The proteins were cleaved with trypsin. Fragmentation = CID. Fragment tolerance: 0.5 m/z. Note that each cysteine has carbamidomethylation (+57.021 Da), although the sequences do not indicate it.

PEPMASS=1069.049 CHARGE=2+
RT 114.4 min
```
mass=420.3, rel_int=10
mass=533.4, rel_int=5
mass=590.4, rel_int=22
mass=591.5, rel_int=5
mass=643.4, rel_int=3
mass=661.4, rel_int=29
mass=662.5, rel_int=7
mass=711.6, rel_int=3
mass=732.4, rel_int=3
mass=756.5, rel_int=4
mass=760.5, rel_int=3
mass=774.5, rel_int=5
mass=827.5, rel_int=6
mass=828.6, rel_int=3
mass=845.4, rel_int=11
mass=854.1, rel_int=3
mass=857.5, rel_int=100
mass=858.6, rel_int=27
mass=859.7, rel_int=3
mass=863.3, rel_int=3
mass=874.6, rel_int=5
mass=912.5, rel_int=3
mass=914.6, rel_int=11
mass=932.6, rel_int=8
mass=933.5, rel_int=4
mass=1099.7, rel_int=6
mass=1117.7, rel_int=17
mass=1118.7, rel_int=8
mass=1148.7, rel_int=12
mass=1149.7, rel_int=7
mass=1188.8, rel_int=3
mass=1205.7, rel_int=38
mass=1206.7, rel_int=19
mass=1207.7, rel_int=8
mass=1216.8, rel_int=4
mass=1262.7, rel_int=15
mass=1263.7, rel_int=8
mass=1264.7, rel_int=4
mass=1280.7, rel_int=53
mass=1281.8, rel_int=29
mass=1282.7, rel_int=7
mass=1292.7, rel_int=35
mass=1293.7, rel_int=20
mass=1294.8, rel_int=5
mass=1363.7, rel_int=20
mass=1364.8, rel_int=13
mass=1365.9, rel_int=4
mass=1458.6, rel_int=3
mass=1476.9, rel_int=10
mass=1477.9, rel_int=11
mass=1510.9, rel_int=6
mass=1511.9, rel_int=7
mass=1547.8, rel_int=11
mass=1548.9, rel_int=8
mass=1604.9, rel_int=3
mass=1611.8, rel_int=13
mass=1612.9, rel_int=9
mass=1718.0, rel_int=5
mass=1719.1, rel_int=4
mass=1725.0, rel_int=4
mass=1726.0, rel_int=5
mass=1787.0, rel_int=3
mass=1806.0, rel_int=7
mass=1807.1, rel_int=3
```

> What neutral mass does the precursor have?
2136.083 Da [(m/z − 1.00728) × 2].

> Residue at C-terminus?
K (lysine).

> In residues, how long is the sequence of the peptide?
The peptide is 21 residues long.

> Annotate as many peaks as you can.
420.3 is y4 | 533.4 is y5 | 590.4 is y6 | 591.5 is y6 13C | 643.4 is y7-H2O | 661.4 is y7 | 662.5 is y7 13C | 756.5 is b7-H2O | 760.5 is y8 | 774.5 is b7 | 827.5 is b8-H2O | 828.6 is b8-H2O 13C | 845.4 is b8 | 857.5 is y9 | 858.6 is y9 13C | 912.5 is y18++ | 914.6 is b9-H2O | 932.6 is b9 | 933.5 is b9 13C | 1099.7 is b11-H2O | 1117.7 is b11 | 1118.7 is b11 13C | 1148.7 is y11 | 1149.7 is y11 13C | 1205.7 is y12 | 1206.7 is y12 13C | 1262.7 is b12-H2O | 1280.7 is b12 | 1281.8 is b12 13C | 1292.7 is y13 | 1293.7 is y13 13C | 1363.7 is y14 | 1364.8 is y14 13C | 1476.9 is b14 | 1477.9 is b14 13C | 1510.9 is y15 | 1511.9 is y15 13C | 1547.8 is b15 | 1548.9 is b15 13C | 1604.9 is b16 | 1611.8 is y16 | 1612.9 is y16 13C | 1718.0 is b17 | 1719.1 is b17 13C | 1725.0 is y17 | 1726.0 is y17 13C | 1787.0 is b18-H2O | 1806.0 is y18-H2O | 1807.1 is y18-H2O 13C

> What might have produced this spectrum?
{"LAEVLTM(ox)ASGQYPVAGLSGEK": "99%"}

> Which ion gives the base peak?
m/z 857.5 is assigned as y9, that is, the last 9 residues (PVAGLSGEK), charge 1+.

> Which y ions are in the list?
y4, y5, y6, y7, y8, y9, y11, y12, y13, y14, y15, y16, y17 and y18.

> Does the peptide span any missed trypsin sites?
None were missed.

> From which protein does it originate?
Twitching motility protein PilT (B9G79_11290, A0A1Z3N9F6, Bdellovibrio bacteriovorus), residues 249 to 269 (shared; other genes: 1).